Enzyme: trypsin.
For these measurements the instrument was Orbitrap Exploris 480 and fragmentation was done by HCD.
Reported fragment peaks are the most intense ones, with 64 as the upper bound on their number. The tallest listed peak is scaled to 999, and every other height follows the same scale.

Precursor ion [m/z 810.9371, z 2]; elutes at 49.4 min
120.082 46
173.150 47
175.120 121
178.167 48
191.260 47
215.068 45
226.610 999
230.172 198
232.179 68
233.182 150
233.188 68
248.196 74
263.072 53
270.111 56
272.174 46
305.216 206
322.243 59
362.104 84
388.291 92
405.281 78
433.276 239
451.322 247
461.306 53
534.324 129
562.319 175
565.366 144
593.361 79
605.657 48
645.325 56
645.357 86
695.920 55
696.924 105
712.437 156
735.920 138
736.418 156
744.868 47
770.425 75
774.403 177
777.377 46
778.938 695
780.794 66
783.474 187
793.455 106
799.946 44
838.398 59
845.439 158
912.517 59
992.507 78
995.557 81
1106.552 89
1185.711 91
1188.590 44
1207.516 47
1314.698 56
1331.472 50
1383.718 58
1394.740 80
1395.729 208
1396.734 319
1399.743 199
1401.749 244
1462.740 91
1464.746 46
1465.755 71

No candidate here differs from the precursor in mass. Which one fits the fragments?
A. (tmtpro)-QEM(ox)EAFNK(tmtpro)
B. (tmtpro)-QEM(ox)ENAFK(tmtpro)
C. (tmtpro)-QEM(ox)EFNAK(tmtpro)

Chosen: A ((tmtpro)-QEM(ox)EAFNK(tmtpro)). Count of matched b and y ions: 9 for A, 7 for B and 7 for C.

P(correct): 99%
Peak labels: 778.94 [precursor-CH4SO²⁺] | 451.32 [y1] | 433.28 [b1] | 305.22 [cleaved tag] | 783.47 [y4] | 774.40 [b4-CH4SO] | 562.32 [b2] | 845.44 [b5-CH4SO] | 712.44 [y3] | 565.37 [y2] | 534.32 [a2] | 1106.55 [b7-CH4SO] | 645.36 [b3-CH4SO] | 995.56 [y6-CH4SO] | 992.51 [b6-CH4SO] | 405.28 [a1] | 838.40 [b4] | 912.52 [y5] | 120.08 [imm F] | 1188.59 [y7]